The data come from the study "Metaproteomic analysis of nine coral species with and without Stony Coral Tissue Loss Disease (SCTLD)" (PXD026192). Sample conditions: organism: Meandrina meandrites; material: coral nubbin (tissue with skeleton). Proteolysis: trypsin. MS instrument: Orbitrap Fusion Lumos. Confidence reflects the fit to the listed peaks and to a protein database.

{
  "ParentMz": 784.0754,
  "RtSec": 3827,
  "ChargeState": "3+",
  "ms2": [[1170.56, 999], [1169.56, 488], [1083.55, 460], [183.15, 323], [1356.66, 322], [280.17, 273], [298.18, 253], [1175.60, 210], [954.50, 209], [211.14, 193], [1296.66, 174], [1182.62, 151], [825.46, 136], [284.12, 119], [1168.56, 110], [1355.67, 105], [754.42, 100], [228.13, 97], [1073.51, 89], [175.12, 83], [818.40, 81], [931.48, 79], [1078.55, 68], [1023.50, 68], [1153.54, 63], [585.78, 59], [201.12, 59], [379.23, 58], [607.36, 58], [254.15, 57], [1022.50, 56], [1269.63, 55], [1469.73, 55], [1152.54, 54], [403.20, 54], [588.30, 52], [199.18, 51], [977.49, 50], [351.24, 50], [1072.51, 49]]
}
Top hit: ILYEGQNIMIPTMENLE(+14.02)VTK - outside chance, 20%; else ILYEGQNIMIPTME(+14.02)NLEVTK - outside chance, 20%; else another sequence or form - uncertain, 60%
The peaks do not settle the modification site.
Marked peaks (top candidate):
- 1175.60: b(10)
- 818.40: b(7)
- 931.48: b(8)
- 1078.55: y(9)
- 588.30: y(10)²⁺
- 199.18: a(2)
- 977.49: y(8)